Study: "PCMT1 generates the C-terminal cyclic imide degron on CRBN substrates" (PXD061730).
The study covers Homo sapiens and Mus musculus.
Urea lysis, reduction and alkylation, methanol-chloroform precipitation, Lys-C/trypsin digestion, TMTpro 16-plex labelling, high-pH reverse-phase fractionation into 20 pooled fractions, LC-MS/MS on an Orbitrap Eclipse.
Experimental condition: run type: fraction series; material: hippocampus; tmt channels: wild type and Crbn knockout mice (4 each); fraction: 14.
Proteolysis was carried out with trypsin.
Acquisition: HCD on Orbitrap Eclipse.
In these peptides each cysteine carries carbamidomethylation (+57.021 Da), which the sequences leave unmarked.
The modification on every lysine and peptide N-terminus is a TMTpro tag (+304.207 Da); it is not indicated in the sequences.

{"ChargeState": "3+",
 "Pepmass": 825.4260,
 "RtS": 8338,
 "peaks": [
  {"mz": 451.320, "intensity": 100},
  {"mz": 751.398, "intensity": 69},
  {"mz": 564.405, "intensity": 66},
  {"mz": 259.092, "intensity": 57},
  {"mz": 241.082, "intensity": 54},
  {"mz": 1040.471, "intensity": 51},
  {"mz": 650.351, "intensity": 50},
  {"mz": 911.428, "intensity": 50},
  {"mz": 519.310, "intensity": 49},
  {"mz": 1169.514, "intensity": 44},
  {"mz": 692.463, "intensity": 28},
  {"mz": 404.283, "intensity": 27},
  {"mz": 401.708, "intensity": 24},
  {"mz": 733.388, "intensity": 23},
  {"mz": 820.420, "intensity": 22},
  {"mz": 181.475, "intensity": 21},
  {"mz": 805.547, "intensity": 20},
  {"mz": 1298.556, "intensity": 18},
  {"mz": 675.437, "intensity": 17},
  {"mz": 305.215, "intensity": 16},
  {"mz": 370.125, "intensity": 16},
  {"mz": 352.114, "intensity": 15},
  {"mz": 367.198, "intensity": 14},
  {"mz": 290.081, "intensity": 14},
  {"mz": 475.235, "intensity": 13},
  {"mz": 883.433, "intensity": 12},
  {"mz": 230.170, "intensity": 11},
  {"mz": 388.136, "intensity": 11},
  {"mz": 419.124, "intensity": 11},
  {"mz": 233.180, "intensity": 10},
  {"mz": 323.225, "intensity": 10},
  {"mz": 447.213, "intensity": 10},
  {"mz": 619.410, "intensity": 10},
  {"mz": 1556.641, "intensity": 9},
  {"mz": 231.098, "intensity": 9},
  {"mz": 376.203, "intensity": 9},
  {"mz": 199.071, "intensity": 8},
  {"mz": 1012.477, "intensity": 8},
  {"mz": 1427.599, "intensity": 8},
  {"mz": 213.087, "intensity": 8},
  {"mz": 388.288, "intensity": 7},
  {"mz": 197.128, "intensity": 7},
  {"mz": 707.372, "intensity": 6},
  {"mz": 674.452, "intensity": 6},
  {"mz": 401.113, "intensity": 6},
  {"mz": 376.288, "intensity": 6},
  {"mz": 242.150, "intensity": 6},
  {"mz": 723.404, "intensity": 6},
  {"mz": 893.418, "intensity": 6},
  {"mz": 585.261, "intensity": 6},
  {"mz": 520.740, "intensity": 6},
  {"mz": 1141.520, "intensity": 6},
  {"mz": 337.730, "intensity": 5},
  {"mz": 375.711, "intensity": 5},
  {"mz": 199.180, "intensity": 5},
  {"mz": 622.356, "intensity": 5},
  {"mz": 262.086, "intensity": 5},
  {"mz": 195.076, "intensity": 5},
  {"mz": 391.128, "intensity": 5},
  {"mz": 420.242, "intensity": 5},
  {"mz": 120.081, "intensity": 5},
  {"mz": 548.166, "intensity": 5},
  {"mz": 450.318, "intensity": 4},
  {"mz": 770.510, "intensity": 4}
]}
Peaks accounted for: 231.098: int EE-28, 241.082: int EE-18, 242.150: int LQ, 259.092: int EE, 262.086: int TC, 290.081: int CE, 305.215: cleaved tag, 370.125: int EEE-18, 376.288: a1, 388.136: int EEE, 391.128: int TCE, 401.113: int CEE-18, 404.283: b1, 419.124: int CEE, 451.320: y1, 519.310: b2, 548.166: int CEEE, 564.405: y2, 622.356: a3, 650.351: b3, 674.452: y3-18, 675.437: y3-17, 692.463: y3, 723.404: a4, 733.388: b4-18, 751.398: b4, 805.547: y4, 883.433: a5, 893.418: b5-18, 911.428: b5, 1012.477: a6, 1040.471: b6, 1141.520: a7, 1169.514: b7, 1298.556: b8, 1427.599: b9, 1556.641: b10
Best match: VDMTCEEEEELLQLK, probability 99%
Formula: C93[13C]14H178N20[15N]4O37S2 | Theoretical neutral mass: 2473.2577 Da | Cleavages seen: 14 of 14 | Source protein: Peptidyl-prolyl cis-trans isomerase FKBP8 (Fkbp8, O35465) | Position in protein: 247-261 | Species: Mus musculus | Precursor neutral mass: 2473.256 Da